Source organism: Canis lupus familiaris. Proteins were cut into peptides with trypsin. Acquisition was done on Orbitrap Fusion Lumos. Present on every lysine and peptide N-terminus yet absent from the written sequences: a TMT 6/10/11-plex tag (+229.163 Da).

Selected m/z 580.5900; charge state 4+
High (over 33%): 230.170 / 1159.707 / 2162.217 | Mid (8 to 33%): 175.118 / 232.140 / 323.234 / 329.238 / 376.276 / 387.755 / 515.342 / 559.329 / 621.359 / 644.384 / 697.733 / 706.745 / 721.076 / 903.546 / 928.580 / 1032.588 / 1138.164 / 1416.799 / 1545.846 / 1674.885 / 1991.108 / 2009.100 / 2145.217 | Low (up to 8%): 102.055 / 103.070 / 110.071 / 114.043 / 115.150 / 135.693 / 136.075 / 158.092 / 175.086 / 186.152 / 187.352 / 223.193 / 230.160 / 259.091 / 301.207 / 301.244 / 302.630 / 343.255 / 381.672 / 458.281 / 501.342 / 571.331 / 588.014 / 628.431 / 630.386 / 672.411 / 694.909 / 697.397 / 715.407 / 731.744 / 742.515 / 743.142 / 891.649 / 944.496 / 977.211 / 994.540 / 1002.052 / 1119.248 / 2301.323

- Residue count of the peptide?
  Number of residues: 13.

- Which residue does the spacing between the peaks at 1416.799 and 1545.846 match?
  Gap: 129.047 | Match: glutamate (E) | Residue mass: 129.043

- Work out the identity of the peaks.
    175.118 y1 +R
  323.234 y3²⁺ +LK
  387.755 y4²⁺ +E
  903.546 y5 +E
  1032.588 y6 +E
  621.359 y11³⁺
  1991.108 y12 +E
  329.238 b1 +V
  458.281 b2 +E
  559.329 b3 +T
  672.411 b4 +L
  515.342 b5²⁺ +K
  644.384 b7²⁺ +EE
  1416.799 b8 +E
  1545.846 b9 +E
  1674.885 b10 +E
  2145.217 b12 +LK
  158.092 y1-NH3
  628.431 y3-NH3
  301.244 a1
  102.055 immonium E
  230.170 tag ion

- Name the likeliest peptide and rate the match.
  VETLKEEEEELKR (0.99)